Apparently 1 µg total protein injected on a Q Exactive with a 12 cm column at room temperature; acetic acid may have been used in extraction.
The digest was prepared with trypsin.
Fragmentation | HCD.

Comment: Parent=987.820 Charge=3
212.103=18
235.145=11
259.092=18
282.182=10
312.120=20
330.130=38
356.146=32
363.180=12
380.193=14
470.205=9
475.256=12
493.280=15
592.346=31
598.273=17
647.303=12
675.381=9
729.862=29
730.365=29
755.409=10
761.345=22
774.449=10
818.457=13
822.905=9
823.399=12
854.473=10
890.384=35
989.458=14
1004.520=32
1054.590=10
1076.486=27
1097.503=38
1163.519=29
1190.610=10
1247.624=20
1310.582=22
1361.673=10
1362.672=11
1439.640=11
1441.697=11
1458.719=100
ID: YVPNPALVSLPEELEFSSVENGDQEAK
Confidence: 0.90
Mods: none | Elemental formula: C131H201N31O47 | Backbone bonds with an ion: 12 of 26 | Order taken from the database: Y1-L7, S9-L10, P11-L14, G22-D23, Q24-K27
Fragment ions:
212.103=18 (none)
235.145=11 (a2)
259.092=18 (none)
282.182=10 (PAL internal)
312.120=20 (none)
330.130=38 (none)
356.146=32 (PEE internal)
363.180=12 (none)
380.193=14 (PNPA internal)
470.205=9 (none)
475.256=12 (y4)
493.280=15 (PNPAL internal)
592.346=31 (PNPALV internal)
598.273=17 (PEELE internal)
647.303=12 (y6)
675.381=9 (none)
729.862=29 (none)
730.365=29 (none)
755.409=10 (b7)
761.345=22 (y7)
774.449=10 (none)
818.457=13 (none)
822.905=9 (none)
823.399=12 (none)
854.473=10 (b8)
890.384=35 (y8)
989.458=14 (y9)
1004.520=32 (none)
1054.590=10 (b10)
1076.486=27 (y10)
1097.503=38 (none)
1163.519=29 (y11)
1190.610=10 (none)
1247.624=20 (none)
1310.582=22 (y12)
1361.673=10 (none)
1362.672=11 (none)
1439.640=11 (y13)
1441.697=11 (none)
1458.719=100 (none)